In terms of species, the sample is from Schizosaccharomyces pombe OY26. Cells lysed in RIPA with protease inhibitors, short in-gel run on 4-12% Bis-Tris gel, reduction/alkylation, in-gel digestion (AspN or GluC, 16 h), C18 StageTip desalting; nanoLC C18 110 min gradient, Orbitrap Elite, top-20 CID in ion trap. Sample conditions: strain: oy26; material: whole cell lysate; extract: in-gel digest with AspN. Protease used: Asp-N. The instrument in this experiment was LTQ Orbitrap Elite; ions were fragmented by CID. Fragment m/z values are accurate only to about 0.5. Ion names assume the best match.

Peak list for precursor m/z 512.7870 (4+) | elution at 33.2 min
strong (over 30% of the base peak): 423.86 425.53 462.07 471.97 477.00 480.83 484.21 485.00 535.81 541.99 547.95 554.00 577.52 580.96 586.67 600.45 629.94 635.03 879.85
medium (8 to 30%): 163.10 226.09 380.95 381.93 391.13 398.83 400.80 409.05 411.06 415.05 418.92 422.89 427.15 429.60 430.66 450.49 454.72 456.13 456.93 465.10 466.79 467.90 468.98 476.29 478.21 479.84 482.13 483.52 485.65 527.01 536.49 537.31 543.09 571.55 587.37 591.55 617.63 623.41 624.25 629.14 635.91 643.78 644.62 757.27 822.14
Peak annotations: {"600.45": "b_10(2+)", "535.81": "b_9(2+)", "586.67": "b_15(3+)", "425.53": "y_8(2+)", "554.00": "b_14(3+) or y_10(2+)", "879.85": "b_15(2+)", "462.07": "b_12(3+)", "381.93": "y_7(2+)", "643.78": "b_11(2+)", "163.10": "y_2", "450.49": "y_12(3+)"}
Potential peptides:
1. DRRSGKKIEESPKFVKSG (99%)
PTMs: none
Chemical formula: C88H150N28O28
Calculated mass: 2047.1174 Da
Error: +0.7 ppm
Share of listed intensity explained: 24%